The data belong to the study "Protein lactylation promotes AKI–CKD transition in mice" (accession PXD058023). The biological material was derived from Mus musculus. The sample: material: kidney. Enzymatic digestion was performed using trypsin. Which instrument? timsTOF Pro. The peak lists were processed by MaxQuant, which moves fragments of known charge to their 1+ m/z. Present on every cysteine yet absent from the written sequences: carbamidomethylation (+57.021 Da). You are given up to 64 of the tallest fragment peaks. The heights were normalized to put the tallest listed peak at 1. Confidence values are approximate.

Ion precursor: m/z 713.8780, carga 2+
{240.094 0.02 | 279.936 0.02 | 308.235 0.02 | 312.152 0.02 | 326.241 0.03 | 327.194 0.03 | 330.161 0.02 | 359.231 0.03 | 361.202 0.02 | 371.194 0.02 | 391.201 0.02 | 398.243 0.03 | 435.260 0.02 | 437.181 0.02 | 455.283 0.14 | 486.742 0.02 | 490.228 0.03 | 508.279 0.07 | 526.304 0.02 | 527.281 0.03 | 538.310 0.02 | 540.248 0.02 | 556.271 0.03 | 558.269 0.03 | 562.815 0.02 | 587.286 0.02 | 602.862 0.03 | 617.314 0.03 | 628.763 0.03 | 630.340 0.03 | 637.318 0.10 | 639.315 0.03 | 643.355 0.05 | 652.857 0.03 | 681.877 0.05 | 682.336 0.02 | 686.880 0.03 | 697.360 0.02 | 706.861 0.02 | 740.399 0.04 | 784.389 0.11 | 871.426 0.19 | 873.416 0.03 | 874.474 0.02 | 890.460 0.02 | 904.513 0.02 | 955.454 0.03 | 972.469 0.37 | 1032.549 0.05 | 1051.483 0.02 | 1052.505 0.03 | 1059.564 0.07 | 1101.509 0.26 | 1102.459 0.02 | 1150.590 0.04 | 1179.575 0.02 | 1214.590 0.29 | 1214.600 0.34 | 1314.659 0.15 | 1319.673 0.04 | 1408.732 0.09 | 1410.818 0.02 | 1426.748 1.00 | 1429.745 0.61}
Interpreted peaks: y(3) +K[hydroxyisobutyryl]M[Oxidation]K 508.279; y(4) +E 637.318; y(5) +F 784.389; y(6) +S 871.426; y(7) +T 972.469; y(7)++ 486.742; y(8) +E 1101.509; y(9) +L 1214.600; b(3) +IVL 326.241; b(4) +E 455.283; b(6) +TS 643.355; y(7)-NH3 955.454; y(9)-CH4SO 1150.590; b(3)-H2O 308.235; precursor-CH4SO++ 681.877; precursor 1426.748
Candidate sequences:
  IVLETSFEK[hydroxyisobutyryl]M[Oxidation]K 80%
  IVLETSFEKM[Oxidation]K[hydroxyisobutyryl] 10%
Species: Mus musculus | Neutral mass: 1425.741 Da